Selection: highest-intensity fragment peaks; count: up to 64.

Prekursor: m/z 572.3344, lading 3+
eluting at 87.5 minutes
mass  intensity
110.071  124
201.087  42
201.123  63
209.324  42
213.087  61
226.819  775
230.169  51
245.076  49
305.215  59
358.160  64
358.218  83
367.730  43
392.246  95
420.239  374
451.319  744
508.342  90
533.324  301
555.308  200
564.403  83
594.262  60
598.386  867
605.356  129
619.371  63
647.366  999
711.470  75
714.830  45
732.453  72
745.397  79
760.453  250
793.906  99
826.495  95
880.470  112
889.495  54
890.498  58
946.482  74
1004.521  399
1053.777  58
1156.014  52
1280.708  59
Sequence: [TMTpro]-DLNLEDIFK[TMTpro]
Estimated confidence: 99%
Other candidates: nothing close
Molecular formula: C66[13C]14H129N13[15N]4O23 | Precursor error: +0.9 ppm | Share of listed intensity explained: 66% | Bonds covered: 8 of 8 | Source protein: Ribosomal RNA large subunit methyltransferase E (rlmE, Q6MN40) | Measured neutral mass: 1713.981 Da
Identified fragments: 451.319 [y1], 598.386 [y2], 711.470 [y3], 826.495 [y4], 420.239 [b1], 533.324 [b2], 647.366 [b3], 760.453 [b4], 889.495 [b5], 1004.521 [b6], 392.246 [a1], 619.371 [a3], 732.453 [a4], 245.076 [internal ED], 358.160 [internal LED], 305.215 [whole tag], 890.498 [b5 iso1]

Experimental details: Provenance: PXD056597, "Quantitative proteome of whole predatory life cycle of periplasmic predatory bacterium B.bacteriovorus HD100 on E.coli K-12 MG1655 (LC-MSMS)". This sample is of Bdellovibrio bacteriovorus HD100 origin. Sample conditions: strain: HD100 and K-12 MG1655; material: cell pellet; genotype: wild type; medium: Ca/HEPES buffer. Protein cleavage by trypsin. Mass spectrometer used: Orbitrap Fusion Lumos.